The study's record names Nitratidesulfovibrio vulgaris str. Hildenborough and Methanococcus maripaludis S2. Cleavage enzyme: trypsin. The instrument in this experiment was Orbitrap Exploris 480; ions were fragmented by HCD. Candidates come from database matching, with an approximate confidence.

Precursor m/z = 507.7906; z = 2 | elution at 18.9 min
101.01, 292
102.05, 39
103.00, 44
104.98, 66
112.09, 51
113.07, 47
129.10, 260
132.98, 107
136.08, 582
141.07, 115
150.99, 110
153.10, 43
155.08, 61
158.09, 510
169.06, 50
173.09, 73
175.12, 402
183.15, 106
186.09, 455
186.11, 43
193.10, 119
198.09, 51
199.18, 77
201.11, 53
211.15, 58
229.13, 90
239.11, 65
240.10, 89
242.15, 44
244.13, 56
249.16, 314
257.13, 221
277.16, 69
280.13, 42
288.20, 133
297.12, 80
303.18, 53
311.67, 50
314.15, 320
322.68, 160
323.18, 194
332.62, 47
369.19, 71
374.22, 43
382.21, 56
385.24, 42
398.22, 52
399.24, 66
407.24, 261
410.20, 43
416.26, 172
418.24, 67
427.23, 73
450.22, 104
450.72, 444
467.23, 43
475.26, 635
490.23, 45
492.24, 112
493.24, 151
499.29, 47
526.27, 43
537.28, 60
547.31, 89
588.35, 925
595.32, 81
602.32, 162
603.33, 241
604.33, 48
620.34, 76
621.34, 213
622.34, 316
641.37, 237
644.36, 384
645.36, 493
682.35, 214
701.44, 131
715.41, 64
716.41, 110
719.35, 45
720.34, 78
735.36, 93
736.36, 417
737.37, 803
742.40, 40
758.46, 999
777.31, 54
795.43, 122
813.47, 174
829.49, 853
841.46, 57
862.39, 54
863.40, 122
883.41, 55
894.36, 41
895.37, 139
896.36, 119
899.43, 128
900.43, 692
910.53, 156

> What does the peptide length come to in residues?
Its length is 11 residues.

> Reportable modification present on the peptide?
No reportable modification.

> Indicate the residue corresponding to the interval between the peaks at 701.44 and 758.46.
The gap equals 57.02 and corresponds to glycine (G), which has a residue mass of 57.02.

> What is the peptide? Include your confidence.
NAAGILGTAAR
Assignment confidence: 99%

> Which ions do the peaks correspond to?
175.12: y1, 418.24: y4, 475.26: y5, 588.35: y6, 701.44: y7, 758.46: y8, 829.49: y9, 186.09: b2, 257.13: b3, 314.15: b4, 427.23: b5, 169.06: b2-NH3, 239.11: b3-H2O, 240.10: b3-NH3, 297.12: b4-NH3, 410.20: b5-NH3, 158.09: a2, 229.13: a3, 399.24: a5, 242.15: internal AGI, 244.13: internal TAA, 112.09: imm(R-NH3)